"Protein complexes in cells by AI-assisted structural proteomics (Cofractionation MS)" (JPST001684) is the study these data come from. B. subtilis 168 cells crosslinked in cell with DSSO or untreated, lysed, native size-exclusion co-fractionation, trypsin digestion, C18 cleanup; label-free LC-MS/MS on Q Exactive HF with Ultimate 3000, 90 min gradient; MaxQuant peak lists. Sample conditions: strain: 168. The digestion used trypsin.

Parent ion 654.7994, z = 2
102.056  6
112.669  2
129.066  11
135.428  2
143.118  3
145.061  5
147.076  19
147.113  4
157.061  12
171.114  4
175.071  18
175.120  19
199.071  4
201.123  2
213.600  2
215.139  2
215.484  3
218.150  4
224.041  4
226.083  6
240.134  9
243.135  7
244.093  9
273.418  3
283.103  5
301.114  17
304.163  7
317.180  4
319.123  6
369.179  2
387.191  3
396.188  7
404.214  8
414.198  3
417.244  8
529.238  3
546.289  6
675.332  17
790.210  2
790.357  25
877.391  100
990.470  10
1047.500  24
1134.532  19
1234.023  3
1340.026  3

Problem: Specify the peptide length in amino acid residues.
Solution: 12 residues in total.

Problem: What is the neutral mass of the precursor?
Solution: 1307.584 Da, which is the difference m/z − 1.00728 multiplied by 2.

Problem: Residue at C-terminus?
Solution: Arginine, R.

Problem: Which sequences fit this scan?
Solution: SSSGLSDEEIER
Est. probability: 99%

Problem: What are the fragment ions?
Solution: E immonium (102.056) | internal GL-CO (143.118) | internal SG (145.061) | a2 (147.076) | b2-H2O (157.061) | internal GL (171.114) | b2 (175.071) | y1 (175.120) | internal LS (201.123) | internal EI-CO (215.139) | internal EI (243.135) | b3-H2O (244.093) | b4-H2O (301.114) | y2 (304.163) | b4 (319.123) | b5-H2O (414.198) | y3 (417.244) | y4 (546.289) | y5 (675.332) | y6 (790.357) | y7 (877.391) | y8 (990.470) | y9 (1047.500) | y10 (1134.532)